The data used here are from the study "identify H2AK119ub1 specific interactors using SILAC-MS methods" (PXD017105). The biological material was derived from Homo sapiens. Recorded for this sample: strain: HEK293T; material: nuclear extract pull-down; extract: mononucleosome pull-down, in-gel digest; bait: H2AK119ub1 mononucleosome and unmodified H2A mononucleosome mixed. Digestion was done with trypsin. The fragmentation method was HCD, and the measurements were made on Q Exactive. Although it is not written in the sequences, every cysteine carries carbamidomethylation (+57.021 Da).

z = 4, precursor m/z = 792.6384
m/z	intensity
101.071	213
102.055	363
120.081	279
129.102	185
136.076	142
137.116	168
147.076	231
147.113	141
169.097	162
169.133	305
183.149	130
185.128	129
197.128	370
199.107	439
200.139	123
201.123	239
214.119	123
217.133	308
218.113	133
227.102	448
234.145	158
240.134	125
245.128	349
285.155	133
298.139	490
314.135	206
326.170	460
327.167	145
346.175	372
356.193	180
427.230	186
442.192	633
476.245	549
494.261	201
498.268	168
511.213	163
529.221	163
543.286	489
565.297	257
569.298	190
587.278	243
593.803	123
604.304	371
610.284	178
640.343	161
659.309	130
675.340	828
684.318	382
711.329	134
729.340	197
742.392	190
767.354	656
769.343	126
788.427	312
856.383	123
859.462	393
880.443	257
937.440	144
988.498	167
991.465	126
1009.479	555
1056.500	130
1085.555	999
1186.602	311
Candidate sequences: {"PVEPAASDLEPFTPTDQSVTPEAIAQGGQSK": "very high, 99%"}
Mods: none
Formula: C137H215N35O51
Mass error: -1.9 ppm
Matched intensity: 77%
Cleavages seen: 17 of 30
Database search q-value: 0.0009
Protein match: Mediator of DNA damage checkpoint protein 1 (MDC1, Q14676)
Taxon: Homo sapiens
Order not fixed by the main ion series: P1-V2, P4-A5, S7-D8, P11-V19, G27-Q29
Assignments:
101.071	213	immonium Q
102.055	363	immonium E
120.081	279	immonium F
129.102	185	y1-H2O
136.076	142	?
137.116	168	?
147.076	231	?
147.113	141	y1
169.097	162	int. PA
169.133	305	a2
183.149	130	?
185.128	129	int. AI
197.128	370	b2
199.107	439	int. TP
200.139	123	?
201.123	239	int. VT
214.119	123	?
217.133	308	int. PF-CO
218.113	133	?
227.102	448	int. EP
234.145	158	y2
240.134	125	int. PAA
245.128	349	int. PF
285.155	133	?
298.139	490	int. EPA
314.135	206	int. PTD
326.170	460	b3
327.167	145	int. PAAS
346.175	372	int. PFT
356.193	180	?
427.230	186	?
442.192	633	int. PTDQ
476.245	549	y5
494.261	201	b5
498.268	168	?
511.213	163	?
529.221	163	int. PTDQS
543.286	489	y11^2+
565.297	257	b6
569.298	190	?
587.278	243	y6-NH3
593.803	123	y12^2+
604.304	371	y6
610.284	178	?
640.343	161	?
659.309	130	?
675.340	828	y7
684.318	382	?
711.329	134	?
729.340	197	?
742.392	190	?
767.354	656	b8
769.343	126	?
788.427	312	y8
856.383	123	?
859.462	393	y9
880.443	257	b9
937.440	144	?
988.498	167	y10
991.465	126	b10-H2O
1009.479	555	b10
1056.500	130	?
1085.555	999	y11
1186.602	311	y12